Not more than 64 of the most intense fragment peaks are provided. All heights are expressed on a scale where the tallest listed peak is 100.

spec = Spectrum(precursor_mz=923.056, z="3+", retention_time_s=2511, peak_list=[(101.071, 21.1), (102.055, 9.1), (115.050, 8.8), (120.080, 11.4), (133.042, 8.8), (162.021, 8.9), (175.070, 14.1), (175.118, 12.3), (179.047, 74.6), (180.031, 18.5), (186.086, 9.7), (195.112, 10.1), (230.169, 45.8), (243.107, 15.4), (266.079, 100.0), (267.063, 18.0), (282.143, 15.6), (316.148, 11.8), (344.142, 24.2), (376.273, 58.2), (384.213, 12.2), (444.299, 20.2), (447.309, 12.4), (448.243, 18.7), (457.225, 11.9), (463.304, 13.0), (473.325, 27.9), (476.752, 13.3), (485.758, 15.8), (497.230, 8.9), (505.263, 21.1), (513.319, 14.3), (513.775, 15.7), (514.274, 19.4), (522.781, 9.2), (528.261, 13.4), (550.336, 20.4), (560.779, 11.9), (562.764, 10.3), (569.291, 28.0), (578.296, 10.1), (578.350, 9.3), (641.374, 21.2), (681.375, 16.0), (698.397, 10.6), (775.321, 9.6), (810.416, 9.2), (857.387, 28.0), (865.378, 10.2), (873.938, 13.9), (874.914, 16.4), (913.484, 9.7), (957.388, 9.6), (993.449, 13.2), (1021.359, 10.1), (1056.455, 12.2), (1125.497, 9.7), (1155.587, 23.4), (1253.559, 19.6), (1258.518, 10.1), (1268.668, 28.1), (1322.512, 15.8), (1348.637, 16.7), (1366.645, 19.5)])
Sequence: [TMT6plex]-TLS[Phospho]QGSQGGQLPPS[Phospho]PSNTM[Oxidation]EVSC[Carbamidomethyl] (about even, 60%) or [TMT6plex]-TLS[Phospho]QGSQGGQLPPSPS[Phospho]NTM[Oxidation]EVSC[Carbamidomethyl] (less likely, 10%) or [TMT6plex]-TLSQGS[Phospho]QGGQLPPS[Phospho]PSNTM[Oxidation]EVSC[Carbamidomethyl] (less likely, 10%) or [TMT6plex]-TLS[Phospho]QGSQGGQLPPSPSNT[Phospho]M[Oxidation]EVSC[Carbamidomethyl] (less likely, 5%)
Source protein: Protein NDRG2 (ndrg2, Q5PR98)
Residues: 346-368
Protein's organism: Danio rerio
Explained peaks (first sequence):
immonium Q 101.071
immonium E 102.055
immonium C(cam) 133.042
y1 179.047
cleaved tag 230.169
internal QGG 243.107
y2 266.079
internal EVS 316.148
b2 444.299
b3-H3PO4 513.319
b4-H3PO4 641.374
b5-H3PO4 698.397
b7-H3PO4 913.484
b7-H2O 993.449
b9 1125.497
b10-H3PO4 1155.587
b10 1253.559
b11-H3PO4 1268.668
b11-H2O 1348.637
b11 1366.645

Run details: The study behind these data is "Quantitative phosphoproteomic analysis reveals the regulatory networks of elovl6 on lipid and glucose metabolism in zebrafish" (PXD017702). The sample comes from Danio rerio. Liver lysis in 8 M urea, trypsin digestion, TMT labelling and pooling, high-pH reverse-phase fractionation into 6 fractions, IMAC phosphopeptide enrichment; nanoLC (EASY-nLC 1000) Q Exactive Plus DDA, HCD. Sample details: material: liver; extract: IMAC phosphopeptide enrichment; tmt mix: wild type and elovl6 knockout livers. Protease for the digest: trypsin. The measurements used Q Exactive Plus as the mass spectrometer and HCD for fragmentation.